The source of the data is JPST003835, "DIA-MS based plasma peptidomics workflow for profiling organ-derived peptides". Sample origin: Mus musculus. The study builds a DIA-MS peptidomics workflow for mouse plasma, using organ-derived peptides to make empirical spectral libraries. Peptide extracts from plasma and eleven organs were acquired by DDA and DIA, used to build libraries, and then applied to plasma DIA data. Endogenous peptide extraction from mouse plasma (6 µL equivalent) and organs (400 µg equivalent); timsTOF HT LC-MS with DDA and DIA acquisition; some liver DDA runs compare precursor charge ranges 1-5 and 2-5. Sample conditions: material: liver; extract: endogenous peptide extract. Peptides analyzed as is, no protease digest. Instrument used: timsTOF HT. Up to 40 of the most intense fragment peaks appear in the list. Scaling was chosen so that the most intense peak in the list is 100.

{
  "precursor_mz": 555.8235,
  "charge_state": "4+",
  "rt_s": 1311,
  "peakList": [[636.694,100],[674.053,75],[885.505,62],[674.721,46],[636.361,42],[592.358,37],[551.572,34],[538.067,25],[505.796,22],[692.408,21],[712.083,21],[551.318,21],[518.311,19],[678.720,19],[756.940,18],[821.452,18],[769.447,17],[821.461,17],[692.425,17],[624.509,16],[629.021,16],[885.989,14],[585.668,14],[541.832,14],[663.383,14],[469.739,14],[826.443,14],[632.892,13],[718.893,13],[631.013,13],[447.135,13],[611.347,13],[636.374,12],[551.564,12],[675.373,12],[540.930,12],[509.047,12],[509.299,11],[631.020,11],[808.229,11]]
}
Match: SLLHKEESLGPKRPRVGFLG
Estimated confidence: good, 90%
Mods: none | Elemental formula: C100H166N30O27 | Error: +5.0 ppm | Intensity explained: 42% | Cleavages seen: 8 of 19 | Protein match: Exosome complex exonuclease RRP42 (Exosc7, Q9D0M0) | Residues: 272-291 | Protein's organism: Mus musculus | Measured neutral mass: 2219.265 Da | Order taken from the database: S1-L2, S8-L9, G10-G17, F18-G20
Peak identities: y(18)++++ 505.796, precursor-H2O++++ 551.318, precursor-NH3++++ 551.564, precursor-H2O++++ M+1 551.572, y(11)++ 592.358, b(17)+++ 629.021, y(17)+++ 636.361, y(18)+++ 674.053, y(13)++ 692.408, y(14)++ 756.940, y(15)++ 821.461, y(16)++ 885.505